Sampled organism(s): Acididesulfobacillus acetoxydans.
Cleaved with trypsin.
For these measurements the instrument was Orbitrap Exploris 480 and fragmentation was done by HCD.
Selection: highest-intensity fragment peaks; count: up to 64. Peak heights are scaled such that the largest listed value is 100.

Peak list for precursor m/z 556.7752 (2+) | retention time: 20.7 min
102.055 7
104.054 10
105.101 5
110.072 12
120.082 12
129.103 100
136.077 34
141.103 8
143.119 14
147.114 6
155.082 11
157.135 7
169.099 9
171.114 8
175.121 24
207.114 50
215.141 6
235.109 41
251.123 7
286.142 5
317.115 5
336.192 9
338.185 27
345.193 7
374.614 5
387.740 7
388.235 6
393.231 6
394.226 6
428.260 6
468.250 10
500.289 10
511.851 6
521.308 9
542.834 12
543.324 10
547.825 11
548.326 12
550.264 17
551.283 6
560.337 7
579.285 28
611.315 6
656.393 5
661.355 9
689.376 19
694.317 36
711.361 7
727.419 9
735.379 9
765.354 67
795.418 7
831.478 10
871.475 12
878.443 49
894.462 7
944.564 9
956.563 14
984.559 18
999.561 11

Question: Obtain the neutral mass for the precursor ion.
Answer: The neutral mass is 1111.536 Da, from (m/z − 1.00728) × 2.

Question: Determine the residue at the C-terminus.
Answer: Arginine, written R.

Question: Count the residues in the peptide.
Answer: It has 10 residues.

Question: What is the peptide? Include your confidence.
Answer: AYLADGEAFR [99%]

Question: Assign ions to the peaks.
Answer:
175.12: y1
393.23: y3
579.29: y5
694.32: y6
765.35: y7
878.44: y8
235.11: b2
207.11: a2
102.06: immonium E
120.08: immonium F
136.08: immonium Y
Probable co-eluting peptide: RQFKEIPGIMEGTGKPDYR, 4+, precursor 556.29. Ions: y2 338.19, y4 550.26, b4 560.34, b5 689.38, y6 735.38